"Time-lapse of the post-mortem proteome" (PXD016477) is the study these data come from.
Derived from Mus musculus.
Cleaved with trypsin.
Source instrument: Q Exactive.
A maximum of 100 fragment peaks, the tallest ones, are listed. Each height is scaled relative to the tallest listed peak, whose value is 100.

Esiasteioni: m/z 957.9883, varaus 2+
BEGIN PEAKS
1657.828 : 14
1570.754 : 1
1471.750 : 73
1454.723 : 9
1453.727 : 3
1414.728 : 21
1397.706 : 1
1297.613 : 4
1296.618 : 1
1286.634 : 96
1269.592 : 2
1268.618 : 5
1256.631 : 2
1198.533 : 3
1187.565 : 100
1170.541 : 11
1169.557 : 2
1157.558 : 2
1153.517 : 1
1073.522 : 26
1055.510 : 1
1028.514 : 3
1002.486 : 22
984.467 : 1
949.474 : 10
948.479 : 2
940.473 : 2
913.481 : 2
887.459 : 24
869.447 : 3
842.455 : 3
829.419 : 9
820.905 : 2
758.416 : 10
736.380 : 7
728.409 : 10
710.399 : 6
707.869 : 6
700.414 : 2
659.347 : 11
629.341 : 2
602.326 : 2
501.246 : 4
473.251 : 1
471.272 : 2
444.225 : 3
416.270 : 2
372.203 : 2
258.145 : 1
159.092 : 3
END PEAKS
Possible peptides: {"SGLWGKVNADEVGGEALGR": 0.99}
Molecular formula: C82H131N25O28 | Precursor error: +1.3 ppm | Termini: one end was not made by the enzyme
Fragment ions:
  159.092 imm. W
  258.145 b3
  372.203 int. WGK
  444.225 b4
  471.272 int. WGKV
  473.251 a5
  501.246 b5
  602.326 y6
  629.341 b6
  659.347 y7
  700.414 a7
  707.869 y14(2+)
  710.399 b7-H2O
  728.409 b7
  736.380 y15(2+)
  758.416 y8
  820.905 y16-NH3(2+)
  829.419 y16(2+)
  842.455 b8
  869.447 y9-H2O
  887.459 y9
  949.474 prec-NH3(2+)
  984.467 y10-H2O
  1002.486 y10
  1028.514 b10
  1055.510 y11-H2O
  1073.522 y11
  1157.558 b11
  1169.557 y12-H2O
  1170.541 y12-NH3
  1187.565 y12
  1256.631 b12
  1268.618 y13-H2O
  1286.634 y13
  1296.618 b13-NH3
  1397.706 y14-NH3
  1414.728 y14
  1454.723 y15-NH3
  1471.750 y15
  1570.754 b16
  1657.828 y16